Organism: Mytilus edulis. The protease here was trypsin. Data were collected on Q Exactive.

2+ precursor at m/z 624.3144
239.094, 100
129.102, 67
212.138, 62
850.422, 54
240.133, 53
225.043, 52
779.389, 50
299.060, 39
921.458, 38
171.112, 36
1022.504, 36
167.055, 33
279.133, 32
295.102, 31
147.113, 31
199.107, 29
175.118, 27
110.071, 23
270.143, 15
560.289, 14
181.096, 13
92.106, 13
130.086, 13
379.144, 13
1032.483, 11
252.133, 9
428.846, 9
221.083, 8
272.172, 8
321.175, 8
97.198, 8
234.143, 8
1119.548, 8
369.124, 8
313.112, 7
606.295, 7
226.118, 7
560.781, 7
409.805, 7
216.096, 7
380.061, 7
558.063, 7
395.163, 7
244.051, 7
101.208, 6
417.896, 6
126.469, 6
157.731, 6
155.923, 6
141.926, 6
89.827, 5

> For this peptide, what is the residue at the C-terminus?
Lysine, K.

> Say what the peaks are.
y1+ +K (147.113), y2+ +S (234.143), y3+ +S (321.175), y8+ (779.389), y9+ +A (850.422), y10+ +A (921.458), y11+ +T (1022.504), y12+ +P (1119.548), y12++ (560.289), b3+ +GAP (226.118), y1-H2O+ (129.102), y1-NH3+ (130.086), internal-APT-H2O (252.133), internal-APT (270.143)

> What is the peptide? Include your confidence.
GAPTAAGVNTSSSK
ID confidence: 0.99

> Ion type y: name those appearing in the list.
y1, y2, y3, y8, y9, y10, y11 and y12.

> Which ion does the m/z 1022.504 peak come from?
m/z 1022.504 corresponds to y11+, i.e. the last 11 residues (TAAGVNTSSSK), charge 1+.

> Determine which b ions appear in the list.
b3.